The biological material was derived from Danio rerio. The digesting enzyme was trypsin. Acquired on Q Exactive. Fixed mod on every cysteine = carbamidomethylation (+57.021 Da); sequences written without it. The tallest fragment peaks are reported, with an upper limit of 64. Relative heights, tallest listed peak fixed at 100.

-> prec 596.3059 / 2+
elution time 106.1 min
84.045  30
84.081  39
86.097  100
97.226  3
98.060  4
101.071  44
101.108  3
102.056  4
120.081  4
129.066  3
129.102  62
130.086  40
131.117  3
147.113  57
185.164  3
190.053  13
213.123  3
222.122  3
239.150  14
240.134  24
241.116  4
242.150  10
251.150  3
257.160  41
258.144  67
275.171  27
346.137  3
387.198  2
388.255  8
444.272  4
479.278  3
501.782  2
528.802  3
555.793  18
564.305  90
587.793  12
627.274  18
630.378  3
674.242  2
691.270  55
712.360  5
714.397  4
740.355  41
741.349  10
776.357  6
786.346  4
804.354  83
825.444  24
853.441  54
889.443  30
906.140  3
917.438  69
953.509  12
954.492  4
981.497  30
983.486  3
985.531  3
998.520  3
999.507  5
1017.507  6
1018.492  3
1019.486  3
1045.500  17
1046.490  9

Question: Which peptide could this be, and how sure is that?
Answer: (ac)-M(ox)DRTELIQK
Match confidence: 99%

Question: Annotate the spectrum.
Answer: 84.045 imm E-H2O; 84.081 imm K-NH3; 86.097 imm L/I; 101.071 imm Q; 101.108 imm K; 102.056 imm E; 129.102 y_1-H2O; 130.086 y_1-NH3; 147.113 y_1; 190.053 b_1; 242.150 internal-IQ; 257.160 y_2-H2O; 258.144 y_2-NH3; 275.171 y_2; 346.137 b_5++; 387.198 internal-RTE; 388.255 y_3; 444.272 y_7++; 501.782 y_8++; 564.305 p-CH4SO++; 587.793 p-NH3++; 627.274 b_5-CH4SO; 630.378 y_5; 674.242 b_5-NH3; 691.270 b_5; 714.397 y_6-NH3; 740.355 b_6-CH4SO; 776.357 a_6; 786.346 b_6-H2O; 804.354 b_6; 853.441 b_7-CH4SO; 889.443 a_7; 917.438 b_7; 981.497 b_8-CH4SO; 985.531 y_8-NH3; 1017.507 a_8; 1045.500 b_8

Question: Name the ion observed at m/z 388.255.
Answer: You are looking at y_3 at m/z 388.255, which corresponds to the last 3 residues (IQK), charge 1+.